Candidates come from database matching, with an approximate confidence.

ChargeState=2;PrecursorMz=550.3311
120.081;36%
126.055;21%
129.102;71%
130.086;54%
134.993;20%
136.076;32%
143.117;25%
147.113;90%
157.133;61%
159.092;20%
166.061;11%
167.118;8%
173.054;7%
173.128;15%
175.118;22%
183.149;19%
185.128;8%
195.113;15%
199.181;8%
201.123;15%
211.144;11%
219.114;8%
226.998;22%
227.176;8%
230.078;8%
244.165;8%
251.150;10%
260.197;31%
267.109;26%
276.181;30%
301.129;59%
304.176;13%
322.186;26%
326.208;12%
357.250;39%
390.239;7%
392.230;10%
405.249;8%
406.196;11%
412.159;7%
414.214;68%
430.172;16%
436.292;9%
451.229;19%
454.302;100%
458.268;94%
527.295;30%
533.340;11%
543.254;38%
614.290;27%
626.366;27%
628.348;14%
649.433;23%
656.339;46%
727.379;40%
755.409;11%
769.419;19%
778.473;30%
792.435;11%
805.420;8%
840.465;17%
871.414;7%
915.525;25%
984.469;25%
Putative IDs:
1. AIHEYLLLK (firm)
PTMs: none
Elemental formula: C53H86N12O13
Calculated mass: 1098.6437 Da
Precursor mass error: +3.6 ppm
Matched intensity: 46%
Protein: Probable ATP-dependent RNA helicase DDX41 (DDX41, Q9UJV9)
Assignments: 129.102 = y1-H2O, 130.086 = y1-NH3, 136.076 = imm. Y, 147.113 = y1, 157.133 = a2, 167.118 = b2-H2O, 185.128 = b2, 260.197 = y2, 304.176 = b3-H2O, 322.186 = b3, 390.239 = internal-YLL, 406.196 = internal-EYL, 412.159 = internal-HEY-H2O, 430.172 = internal-HEY, 451.229 = b4, 458.268 = y7 2+, 543.254 = internal-IHEY, 614.290 = b5, 649.433 = y5, 727.379 = b6, 778.473 = y6, 840.465 = b7, 915.525 = y7

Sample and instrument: The sample under study is from Homo sapiens. Digestion: trypsin. The peptide ions were fragmented by HCD; the mass spectrometer was Orbitrap Exploris 480.